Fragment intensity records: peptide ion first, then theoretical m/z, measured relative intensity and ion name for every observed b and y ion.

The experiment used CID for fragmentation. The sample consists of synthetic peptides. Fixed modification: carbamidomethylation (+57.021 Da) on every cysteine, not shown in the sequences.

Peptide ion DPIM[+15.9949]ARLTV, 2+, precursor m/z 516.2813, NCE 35
<peaks>
213.087 6.0 = b2
219.134 10.0 = y2
244.663 1.0 = y4 2+
326.171 22.0 = b3
332.218 10.0 = y3
350.676 4.0 = b6 2+
353.699 5.0 = y6 2+
407.218 9.0 = b7 2+
410.241 39.0 = y7 2+
457.742 100.0 = b8 2+
458.768 65.0 = y8 2+
473.206 21.0 = b4
488.319 28.0 = y4
544.244 10.0 = b5
559.356 45.0 = y5
700.345 15.0 = b6
706.392 67.0 = y6
813.429 27.0 = b7
819.476 14.0 = y7
914.476 16.0 = b8
</peaks>

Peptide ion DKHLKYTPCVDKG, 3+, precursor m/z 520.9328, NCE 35
<peaks>
204.134 4.0 = y2
209.618 4.0 = y4 2+
244.129 11.0 = b2
289.634 2.0 = y5 2+
311.687 3.0 = b5 2+
319.161 2.0 = y3
338.160 18.0 = y6 2+
381.188 2.0 = b3
388.684 4.0 = y7 2+
393.219 5.0 = b6 2+
418.230 4.0 = y4
443.743 18.0 = b7 2+
470.216 4.0 = y8 2+
492.269 6.0 = b8 2+
494.272 12.0 = b4
534.263 5.0 = y9 2+
572.284 3.0 = b9 2+
578.260 5.0 = y5
590.805 18.0 = y10 2+
621.819 7.0 = b10 2+
622.367 10.0 = b5
659.335 100.0 = y11 2+
675.313 28.0 = y6
679.332 16.0 = b11 2+
723.382 2.0 = y12 2+
743.380 2.0 = b12 2+
776.361 5.0 = y7
785.430 2.0 = b6
886.478 5.0 = b7
939.424 4.0 = y8
1067.519 3.0 = y9
</peaks>

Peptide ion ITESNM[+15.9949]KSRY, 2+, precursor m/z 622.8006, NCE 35
<peaks>
215.139 11.8 = b2
338.182 17.7 = y2
425.214 52.9 = y3
451.213 47.1 = y7 2+
515.735 70.6 = y8 2+
532.264 64.7 = b9 2+
553.309 23.5 = y4
566.259 100.0 = y9 2+
700.345 11.8 = y5
814.388 17.7 = y6
820.387 11.8 = b7
901.420 41.2 = y7
1030.462 41.2 = y8
</peaks>

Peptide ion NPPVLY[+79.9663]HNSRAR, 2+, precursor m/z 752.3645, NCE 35
<peaks>
246.156 4.0 = y2
309.156 1.0 = b3
402.257 1.0 = y3
408.224 2.0 = b4
489.289 11.0 = y4
492.214 2.0 = y7 2+
508.223 4.0 = b8 2+
521.308 3.0 = b5
548.756 4.0 = y8 2+
598.290 3.0 = y9 2+
603.332 5.0 = y5
629.790 4.0 = b10 2+
646.817 100.0 = y10 2+
665.309 4.0 = b11 2+
695.343 51.0 = y11 2+
740.391 10.0 = y6
764.338 3.0 = b6
901.397 3.0 = b7
983.421 11.0 = y7
1015.440 9.0 = b8
1096.505 8.0 = y8
1102.472 1.0 = b9
1195.573 12.0 = y9
1258.573 5.0 = b10
1292.626 11.0 = y10
1329.610 6.0 = b11
</peaks>

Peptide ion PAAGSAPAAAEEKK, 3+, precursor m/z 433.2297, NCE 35
<peaks>
147.113 6.9 = y1
169.097 15.3 = b2
240.134 8.3 = b3
275.208 18.1 = y2
297.156 2.8 = b4
302.669 5.6 = y5 2+
338.187 11.1 = y6 2+
373.706 1.4 = y7 2+
384.188 5.6 = b5
404.250 12.5 = y3
422.232 41.7 = y8 2+
455.225 29.2 = b6
457.751 8.3 = y9 2+
501.267 15.3 = y10 2+
529.777 33.3 = y11 2+
533.293 16.7 = y4
552.278 2.8 = b7
565.296 100.0 = y12 2+
576.288 8.3 = b13 2+
600.815 43.1 = y13 2+
604.330 22.2 = y5
623.315 15.3 = b8
675.367 18.1 = y6
694.352 8.3 = b9
746.404 9.7 = y7
765.389 4.2 = b10
843.457 13.9 = y8
894.432 2.8 = b11
</peaks>

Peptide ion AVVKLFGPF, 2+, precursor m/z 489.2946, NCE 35
<peaks>
171.113 24.0 = b2
263.139 11.0 = y2
270.181 9.0 = b3
320.160 41.0 = y3
354.708 5.0 = y6 2+
398.276 5.0 = b4
404.242 20.0 = y7 2+
406.755 9.0 = b8 2+
453.776 3.0 = y8 2+
467.229 17.0 = y4
511.360 11.0 = b5
580.313 7.0 = y5
658.429 44.0 = b6
708.408 26.0 = y6
715.450 14.0 = b7
807.476 100.0 = y7
</peaks>

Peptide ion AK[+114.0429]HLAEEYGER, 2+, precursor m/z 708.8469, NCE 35
<peaks>
304.162 7.0 = y2
314.182 15.0 = b2
361.183 10.0 = y3
382.706 1.0 = b6 2+
427.188 4.0 = y7 2+
451.241 20.0 = b3
524.246 40.0 = y4
528.759 2.0 = b8 2+
552.259 71.0 = y9 2+
564.325 42.0 = b4
621.791 2.0 = b10 2+
635.362 37.0 = b5
653.289 39.0 = y5
673.328 18.0 = y10 2+
764.405 23.0 = b6
782.332 41.0 = y6
853.369 93.0 = y7
893.448 24.0 = b7
966.453 68.0 = y8
1056.511 17.0 = b8
1103.512 100.0 = y9
1113.532 3.0 = b9
1242.575 9.0 = b10
</peaks>